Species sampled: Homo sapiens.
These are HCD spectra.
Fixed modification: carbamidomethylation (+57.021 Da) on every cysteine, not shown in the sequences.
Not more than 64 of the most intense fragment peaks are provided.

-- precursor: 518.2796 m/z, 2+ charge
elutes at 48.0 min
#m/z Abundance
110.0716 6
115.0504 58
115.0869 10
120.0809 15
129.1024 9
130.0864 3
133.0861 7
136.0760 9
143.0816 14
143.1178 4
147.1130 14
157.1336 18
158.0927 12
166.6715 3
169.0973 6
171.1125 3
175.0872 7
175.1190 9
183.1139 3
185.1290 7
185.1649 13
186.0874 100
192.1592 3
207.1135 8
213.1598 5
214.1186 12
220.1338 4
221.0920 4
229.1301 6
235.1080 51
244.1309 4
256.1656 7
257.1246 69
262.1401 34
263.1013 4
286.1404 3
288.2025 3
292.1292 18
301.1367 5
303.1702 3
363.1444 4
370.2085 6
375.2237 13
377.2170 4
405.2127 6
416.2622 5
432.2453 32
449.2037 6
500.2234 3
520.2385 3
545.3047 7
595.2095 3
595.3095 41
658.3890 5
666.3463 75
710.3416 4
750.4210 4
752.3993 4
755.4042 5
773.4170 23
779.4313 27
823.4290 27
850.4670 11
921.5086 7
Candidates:
1. [Carbamyl]-AAAIAYGLDK: 0.50
2. [Carbamyl]-AAALAYGLDK: 0.50
Precursor neutral mass: 1034.545 Da
Labelled peaks (best match): b2 (186.0874); y6 (666.3463); b3 (257.1246); b1 (115.0504); int(AY) (235.1080); y5 (595.3095); y2 (262.1401); y4 (432.2453); y7 (779.4313); int(AYG) (292.1292); int(AI-CO) (157.1336); int(AA) (143.0816); y1 (147.1130); y3 (375.2237); a2 (158.0927); y8 (850.4670); int(AA-CO) (115.0869); y1-H2O (129.1024); imm. Y (136.0760); int(AY-CO) (207.1135); int(AAI) (256.1656); y9 (921.5086); int(AI) (185.1290); int(IAYG) (405.2127); b4 (370.2085); a3 (229.1301); int(YGLD) (449.2037); int(GL-CO) (143.1178); y2-H2O (244.1309); int(YG) (221.0920); int(GLD) (286.1404); y1-NH3 (130.0864); int(GL) (171.1125)